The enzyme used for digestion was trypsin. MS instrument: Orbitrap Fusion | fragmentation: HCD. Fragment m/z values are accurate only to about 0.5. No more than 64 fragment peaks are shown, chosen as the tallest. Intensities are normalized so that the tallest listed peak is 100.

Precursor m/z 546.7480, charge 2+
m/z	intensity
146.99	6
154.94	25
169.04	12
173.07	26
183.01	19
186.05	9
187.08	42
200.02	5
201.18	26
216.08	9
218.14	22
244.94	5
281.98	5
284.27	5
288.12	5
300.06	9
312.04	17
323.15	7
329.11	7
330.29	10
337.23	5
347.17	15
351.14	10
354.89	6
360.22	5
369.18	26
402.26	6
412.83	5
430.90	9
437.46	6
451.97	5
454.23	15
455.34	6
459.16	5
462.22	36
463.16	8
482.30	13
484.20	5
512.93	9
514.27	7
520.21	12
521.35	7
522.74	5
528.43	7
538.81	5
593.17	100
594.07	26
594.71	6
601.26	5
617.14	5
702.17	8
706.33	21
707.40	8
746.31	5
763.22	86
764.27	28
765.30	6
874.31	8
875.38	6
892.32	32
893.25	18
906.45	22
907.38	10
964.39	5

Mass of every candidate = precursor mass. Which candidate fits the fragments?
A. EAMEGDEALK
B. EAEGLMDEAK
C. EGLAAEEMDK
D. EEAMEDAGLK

Option: B; peptide: EAEGLMDEAK. Matched ions (b and y): 5 for A, 13 for B, 5 for C and 4 for D.

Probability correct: 99%
Interpreted peaks: y1 at 146.99 | y2 at 218.14 | y3 at 347.17 | y4 at 462.22 | y5 at 593.17 | y6 at 706.33 | y7 at 763.22 | y8 at 892.32 | y3-H2O at 329.11 | y8-H2O at 874.31 | b2-H2O at 183.01 | b3-H2O at 312.04 | b4-H2O at 369.18 | a2 at 173.07 | b2 or y2-NH3 at 201.18 | b3 or y3-NH3 at 330.29 | b5-H2O or y9 2+ at 482.30 | y4 iso1 at 463.16 | y5 iso1 at 594.07 | y6 iso1 at 707.40 | y7 iso1 at 764.27 | y8 iso1 at 893.25